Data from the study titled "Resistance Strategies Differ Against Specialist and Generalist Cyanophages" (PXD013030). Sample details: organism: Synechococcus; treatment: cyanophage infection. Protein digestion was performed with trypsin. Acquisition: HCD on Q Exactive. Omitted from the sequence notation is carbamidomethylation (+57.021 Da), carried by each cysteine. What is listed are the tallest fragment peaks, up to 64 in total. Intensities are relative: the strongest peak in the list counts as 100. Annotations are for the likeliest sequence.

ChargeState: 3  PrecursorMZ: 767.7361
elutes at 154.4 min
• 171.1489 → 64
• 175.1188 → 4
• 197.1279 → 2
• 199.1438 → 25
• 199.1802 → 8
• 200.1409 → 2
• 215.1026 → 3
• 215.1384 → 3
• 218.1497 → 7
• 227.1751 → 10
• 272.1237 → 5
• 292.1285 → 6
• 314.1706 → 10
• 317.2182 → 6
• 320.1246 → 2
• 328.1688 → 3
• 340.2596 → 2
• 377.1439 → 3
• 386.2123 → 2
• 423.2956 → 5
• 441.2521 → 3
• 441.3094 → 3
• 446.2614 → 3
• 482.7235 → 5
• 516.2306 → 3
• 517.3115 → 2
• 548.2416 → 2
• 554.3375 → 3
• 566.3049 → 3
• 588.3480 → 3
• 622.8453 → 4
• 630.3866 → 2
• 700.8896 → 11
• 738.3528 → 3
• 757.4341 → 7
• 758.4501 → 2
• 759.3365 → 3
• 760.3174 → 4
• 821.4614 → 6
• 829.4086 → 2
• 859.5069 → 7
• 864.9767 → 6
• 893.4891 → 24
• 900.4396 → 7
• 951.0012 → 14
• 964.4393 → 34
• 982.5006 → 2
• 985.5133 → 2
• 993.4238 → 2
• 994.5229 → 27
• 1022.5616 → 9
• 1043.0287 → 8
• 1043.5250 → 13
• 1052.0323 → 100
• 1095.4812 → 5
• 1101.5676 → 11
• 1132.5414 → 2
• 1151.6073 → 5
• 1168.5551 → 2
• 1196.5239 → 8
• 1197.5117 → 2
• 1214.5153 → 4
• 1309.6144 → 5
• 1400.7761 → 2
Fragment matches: a2+ (171.1489), b2+ (199.1438), y2-H2O+ (200.1409), VD internal (215.1026), y2+ (218.1497), b3+ (314.1706), y3+ (317.2182), y4+ (446.2614), b5+ (516.2306), y10++ (566.3049), y11++ (622.8453), y6+ (630.3866), y13++ (700.8896), y14++ (757.4341), y15++ (821.4614), y16++ (864.9767), y17++ (893.4891), y18++ (951.0012), y19-H2O++ (985.5133), y19++ (994.5229), y20-H2O++ (1043.0287), y20-NH3++ (1043.5250), y20++ (1052.0323), y21++ (1101.5676), y13+ (1400.7761)
Leading candidate: VVDSDGSQLGVISREEALEVAK, firm
Elemental formula: C97H165N27O37; Calculated mass: 2300.1860 Da; Precursor mass error: +0.2 ppm